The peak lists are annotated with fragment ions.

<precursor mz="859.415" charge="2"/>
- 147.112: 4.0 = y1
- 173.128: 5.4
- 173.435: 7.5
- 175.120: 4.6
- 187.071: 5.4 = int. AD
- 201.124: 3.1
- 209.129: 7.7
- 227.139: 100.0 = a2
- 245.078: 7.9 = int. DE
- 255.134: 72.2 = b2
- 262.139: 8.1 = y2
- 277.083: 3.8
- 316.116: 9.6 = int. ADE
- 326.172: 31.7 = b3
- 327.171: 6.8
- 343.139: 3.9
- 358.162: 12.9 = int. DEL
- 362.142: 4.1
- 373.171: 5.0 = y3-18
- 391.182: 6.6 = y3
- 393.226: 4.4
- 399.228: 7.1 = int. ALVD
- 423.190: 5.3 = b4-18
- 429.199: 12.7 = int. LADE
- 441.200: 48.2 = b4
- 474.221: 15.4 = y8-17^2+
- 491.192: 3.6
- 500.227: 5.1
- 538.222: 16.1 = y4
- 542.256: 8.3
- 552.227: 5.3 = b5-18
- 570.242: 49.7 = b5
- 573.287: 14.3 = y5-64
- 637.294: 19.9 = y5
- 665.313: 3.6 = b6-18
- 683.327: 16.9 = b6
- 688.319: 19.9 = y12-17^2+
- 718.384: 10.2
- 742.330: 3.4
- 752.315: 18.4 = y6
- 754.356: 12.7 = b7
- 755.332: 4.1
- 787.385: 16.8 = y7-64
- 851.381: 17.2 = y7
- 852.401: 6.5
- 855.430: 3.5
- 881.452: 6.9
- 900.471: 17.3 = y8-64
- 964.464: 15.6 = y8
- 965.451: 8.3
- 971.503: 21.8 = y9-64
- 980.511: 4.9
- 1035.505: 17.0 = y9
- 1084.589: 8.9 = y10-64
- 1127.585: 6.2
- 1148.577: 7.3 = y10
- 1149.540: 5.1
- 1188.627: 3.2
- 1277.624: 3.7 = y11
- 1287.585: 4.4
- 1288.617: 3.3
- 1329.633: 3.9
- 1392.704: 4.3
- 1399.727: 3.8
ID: (+26.02)-DLADELALVDVM(+15.99)EDK (confidence 90%)
Monoisotopic mass: 1716.8128 Da | Explained intensity: 81% | Bonds covered: 13 of 14 | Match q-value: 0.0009 | Protein's organism: Mus musculus

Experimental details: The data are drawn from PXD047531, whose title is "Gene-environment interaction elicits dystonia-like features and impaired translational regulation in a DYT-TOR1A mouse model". Organism(s): Mus musculus. Sample conditions: material: cerebral cortex; treatment: naive (no nerve injury); fraction: 5. Digestion of the proteins employed trypsin. Data were collected with HCD fragmentation on Orbitrap Fusion.